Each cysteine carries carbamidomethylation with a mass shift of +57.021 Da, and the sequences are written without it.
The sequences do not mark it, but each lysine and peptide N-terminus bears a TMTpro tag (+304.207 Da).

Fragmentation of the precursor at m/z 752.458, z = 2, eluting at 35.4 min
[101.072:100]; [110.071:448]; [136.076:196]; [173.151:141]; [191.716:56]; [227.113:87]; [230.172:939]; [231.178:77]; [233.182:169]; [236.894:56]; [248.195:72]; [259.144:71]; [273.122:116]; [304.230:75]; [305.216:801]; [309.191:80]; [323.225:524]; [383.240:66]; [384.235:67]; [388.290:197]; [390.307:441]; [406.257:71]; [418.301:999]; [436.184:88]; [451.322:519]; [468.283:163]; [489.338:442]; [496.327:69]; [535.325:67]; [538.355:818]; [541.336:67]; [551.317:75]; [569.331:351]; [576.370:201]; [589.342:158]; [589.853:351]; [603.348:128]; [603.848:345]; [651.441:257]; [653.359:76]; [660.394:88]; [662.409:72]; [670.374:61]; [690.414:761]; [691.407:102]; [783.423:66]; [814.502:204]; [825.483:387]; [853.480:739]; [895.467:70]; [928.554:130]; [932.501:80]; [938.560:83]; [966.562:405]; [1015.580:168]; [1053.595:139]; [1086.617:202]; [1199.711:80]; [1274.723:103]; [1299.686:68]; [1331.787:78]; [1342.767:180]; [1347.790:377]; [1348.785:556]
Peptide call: LASNYISK, near certain
Mods: only the fixed ones
Elemental formula: C56[13C]14H116N12[15N]4O19
Calculated mass: 1502.8954 Da
Cleavages seen: 7 of 7
Species: Mus musculus
Neutral mass: 1502.901 Da
Identified fragments: y1 (451.322), y2 (538.355), y3 (651.441), y4 (814.502), y5 (928.554), y6 (1015.580), y7 (1086.617), b1 (418.301), b2 (489.338), b3 (576.370), b4 (690.414), b5 (853.480), b6 (966.562), b7 (1053.595), a1 (390.307), a5 (825.483), internal ASN (273.122), internal ASNY (436.184), imm. Y (136.076), cleaved tag (305.216)

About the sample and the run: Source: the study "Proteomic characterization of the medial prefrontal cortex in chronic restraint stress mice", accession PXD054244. The sample was obtained from Mus musculus. The protein sample was treated with trypsin for digestion. Acquisition instrument: Orbitrap Fusion Lumos.